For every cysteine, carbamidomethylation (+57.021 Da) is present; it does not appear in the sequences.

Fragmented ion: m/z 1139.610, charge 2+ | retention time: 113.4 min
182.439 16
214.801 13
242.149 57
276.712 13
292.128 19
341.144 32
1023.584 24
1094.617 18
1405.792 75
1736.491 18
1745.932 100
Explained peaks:
mz,ion
1023.584,y9
1094.617,y10 +A
1405.792,y13 +PLT
1745.932,y16 +PDQ
242.149,b3 +GIA
292.128,internal YQ
341.144,internal QPD
Candidates:
- GIAYQPDQPLTAGPFTITFLK	0.90
Modifications: none | Elemental formula: C108H164N24O30 | Share of listed intensity explained: 85% | Backbone bonds with an ion: 5 of 20 | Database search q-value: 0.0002 | Organism: Bacillus subtilis | Stretches of unproven order: G1-A3, Y4-Q5, P6-Q8, P9-T11, G13-K21

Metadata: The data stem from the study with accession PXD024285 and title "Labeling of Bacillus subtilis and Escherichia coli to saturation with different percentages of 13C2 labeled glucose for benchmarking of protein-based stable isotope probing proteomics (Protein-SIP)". Organisms in this study: Escherichia coli and Bacillus subtilis subsp. subtilis 6051-HGW. The sample: strain: ATCC 6051; material: cells; medium: Bacillus minimal medium with glucose; treatment: glucose-2-13C labeling; dose: 0% 13C2 glucose (natural abundance). Digestion enzyme: trypsin. Acquisition details: instrument Q Exactive Plus, fragmentation HCD.